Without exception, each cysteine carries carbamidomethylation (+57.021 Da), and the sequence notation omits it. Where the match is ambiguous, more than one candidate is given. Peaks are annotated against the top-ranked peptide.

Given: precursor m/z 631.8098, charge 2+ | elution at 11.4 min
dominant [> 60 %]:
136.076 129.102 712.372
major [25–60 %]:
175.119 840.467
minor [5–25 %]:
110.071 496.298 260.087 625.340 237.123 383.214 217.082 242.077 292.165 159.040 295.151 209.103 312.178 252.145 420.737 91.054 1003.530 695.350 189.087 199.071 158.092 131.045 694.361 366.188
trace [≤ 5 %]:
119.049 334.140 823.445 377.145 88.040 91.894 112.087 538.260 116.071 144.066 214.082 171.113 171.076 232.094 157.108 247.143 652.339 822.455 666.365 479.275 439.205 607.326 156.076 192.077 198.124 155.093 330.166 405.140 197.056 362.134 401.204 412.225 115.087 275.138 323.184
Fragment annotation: 175.119 is y1, 312.178 is y2, 383.214 is y3, 496.298 is y4, 625.340 is y5, 712.372 is y6, 840.467 is y7, 420.737 is y7++, 1003.530 is y8, 159.040 is b1, 260.087 is b2, 157.108 is y1-H2O, 158.092 is y1-NH3, 295.151 is y2-NH3, 366.188 is y3-NH3, 479.275 is y4-NH3, 607.326 is y5-H2O, 694.361 is y6-H2O, 695.350 is y6-NH3, 822.455 is y7-H2O, 823.445 is y7-NH3, 412.225 is y7-NH3++, 242.077 is b2-H2O, 405.140 is b3-H2O, 131.045 is a1, 232.094 is a2, 189.087 is int SE-CO, 199.071 is int SE-H2O, 209.103 is int AH, 217.082 is int SE, 292.165 is int YK, 330.166 is int SEI, 401.204 is int SEIA, 88.040 is immonium D, 110.071 is immonium H, 112.087 is immonium R-NH3, 136.076 is immonium Y
Call: (carb)-DTYKSEIAHR, probability 0.90
PTMs: carbamylation on the N-terminus
Molecular formula: C53H83N17O19
Monoisotopic mass: 1261.6051 Da
Cleavages seen: 9 of 9
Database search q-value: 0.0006
From protein: Albumin (ALB, A0A6I9IHM8)
Protein positions: 25-34
Precursor neutral mass: 1261.605 Da
Residues whose order the peaks leave open: none

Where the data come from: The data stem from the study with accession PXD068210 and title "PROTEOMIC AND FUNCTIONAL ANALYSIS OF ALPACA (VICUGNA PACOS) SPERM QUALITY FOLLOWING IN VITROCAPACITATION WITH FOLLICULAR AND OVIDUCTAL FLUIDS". organism=Vicugna pacos. Recorded for this sample: material: follicular fluid; time: preovulatory (7-9 mm follicles). Proteolysis: trypsin. These are HCD spectra acquired on Q Exactive.